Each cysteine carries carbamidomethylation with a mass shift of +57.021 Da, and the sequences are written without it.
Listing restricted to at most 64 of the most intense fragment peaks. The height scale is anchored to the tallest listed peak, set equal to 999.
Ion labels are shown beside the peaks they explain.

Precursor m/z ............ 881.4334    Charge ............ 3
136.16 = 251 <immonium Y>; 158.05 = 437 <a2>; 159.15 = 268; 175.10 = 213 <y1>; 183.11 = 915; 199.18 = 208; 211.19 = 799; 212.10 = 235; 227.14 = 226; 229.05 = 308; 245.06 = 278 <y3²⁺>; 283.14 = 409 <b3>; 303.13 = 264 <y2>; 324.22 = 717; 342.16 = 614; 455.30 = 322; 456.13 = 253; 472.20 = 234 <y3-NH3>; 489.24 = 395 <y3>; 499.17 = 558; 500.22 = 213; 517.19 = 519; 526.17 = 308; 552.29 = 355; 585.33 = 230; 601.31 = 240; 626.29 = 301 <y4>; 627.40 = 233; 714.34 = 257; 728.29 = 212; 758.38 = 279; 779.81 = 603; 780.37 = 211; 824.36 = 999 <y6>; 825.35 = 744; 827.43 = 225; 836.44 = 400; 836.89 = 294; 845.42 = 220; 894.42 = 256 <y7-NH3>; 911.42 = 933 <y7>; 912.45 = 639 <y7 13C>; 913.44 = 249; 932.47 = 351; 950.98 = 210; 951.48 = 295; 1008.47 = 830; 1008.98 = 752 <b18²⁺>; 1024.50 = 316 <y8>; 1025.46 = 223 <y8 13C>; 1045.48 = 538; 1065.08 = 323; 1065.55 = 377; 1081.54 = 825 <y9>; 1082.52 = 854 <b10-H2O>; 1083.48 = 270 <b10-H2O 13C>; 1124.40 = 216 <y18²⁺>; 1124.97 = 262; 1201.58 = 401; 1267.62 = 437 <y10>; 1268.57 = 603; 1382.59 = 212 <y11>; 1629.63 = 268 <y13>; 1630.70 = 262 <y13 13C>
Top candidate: NAPILIDLYSCDWGLSPTHWQR
Conf.: 99%
Mods: only the fixed ones
Molecular formula: C120H176N32O34S
Calculated mass: 2641.2747 Da
Mass error: +1.4 ppm
Cleavages seen: 13 of 21
Observed mass: 2641.278 Da
Order not fixed by the main ion series: N1-P3, L5-Y9, S10-C11, P17-T18

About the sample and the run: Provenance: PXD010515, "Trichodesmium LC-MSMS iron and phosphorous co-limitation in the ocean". Origin (species): Trichodesmium erythraeum IMS101. Proteins were proteolysed with trypsin. The instrument used was Orbitrap Fusion. Fragment m/z values are accurate only to about 0.5.